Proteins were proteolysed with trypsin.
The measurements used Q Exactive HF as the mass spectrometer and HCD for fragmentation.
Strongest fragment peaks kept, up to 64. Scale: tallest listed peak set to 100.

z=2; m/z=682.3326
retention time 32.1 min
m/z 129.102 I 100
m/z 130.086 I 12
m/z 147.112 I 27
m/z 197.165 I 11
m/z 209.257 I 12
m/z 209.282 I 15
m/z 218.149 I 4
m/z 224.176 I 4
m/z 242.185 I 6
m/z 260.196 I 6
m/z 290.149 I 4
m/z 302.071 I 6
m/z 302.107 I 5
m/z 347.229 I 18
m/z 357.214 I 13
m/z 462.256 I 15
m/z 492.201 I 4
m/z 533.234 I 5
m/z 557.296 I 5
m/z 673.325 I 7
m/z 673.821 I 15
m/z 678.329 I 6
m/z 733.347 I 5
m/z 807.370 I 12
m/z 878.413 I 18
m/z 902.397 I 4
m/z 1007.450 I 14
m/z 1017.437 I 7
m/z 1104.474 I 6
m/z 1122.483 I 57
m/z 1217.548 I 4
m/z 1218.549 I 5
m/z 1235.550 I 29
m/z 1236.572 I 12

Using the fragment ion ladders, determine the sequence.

For the precursor at m/z 682.3326 in charge state 2+, the neutral mass is 1362.651 Da.

Reading from the C-terminal end, the y series starts at water plus a proton (19.018):
y1 147.112: +128.094 = K
y2 260.196: +113.084 = L/I
y3 347.229: +87.033 = S
y4 462.256: +115.027 = D
y6 678.329: +216.073 = tentatively D + T, or E + S, order unknown
y7 807.370: +129.041 = E
y8 878.413: +71.043 = A
y9 1007.450: +129.037 = E
y10 1122.483: +115.033 = D
y11 1235.550: +113.067 = L/I
MH+ minus the last y ion: 128.11 = K

b ions in order from the N-terminus, measured from a proton (1.007):
b2 242.185: +241.178 = tentatively K + L/I, order unknown
b3 357.214: +115.029 = D
b5 557.296: +200.082 = tentatively A + E, order unknown
b ion 902.397: +345.101 = a gap, not read here
b ion 1017.437: +115.040 = D
b ion 1104.474: +87.037 = S
b ion 1217.548: +113.074 = L/I
Step from the last b ion to MH+ less water: 128.10 = K

That gives KLDEAE[216.073]DSLK; these steps do not settle the rest. Leu and Ile weigh the same, so both are written L.

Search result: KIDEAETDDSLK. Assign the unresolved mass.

216.073: TD, 216.075 by calculation
The whole peptide comes to 1362.651 Da, against 1362.651 measured.

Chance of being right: 99%
Peak identities: 147.112 y1, 260.196 y2, 347.229 y3, 462.256 y4, 678.329 y6, 807.370 y7, 878.413 y8, 1007.450 y9, 1122.483 y10, 1235.550 y11, 242.185 b2, 357.214 b3, 557.296 b5, 902.397 b8, 1017.437 b9, 1104.474 b10, 1217.548 b11, 129.102 y1-H2O, 130.086 y1-NH3, 1218.549 y11-NH3, 224.176 b2-H2O, 673.325 precursor-H2O++, 673.821 precursor-NH3++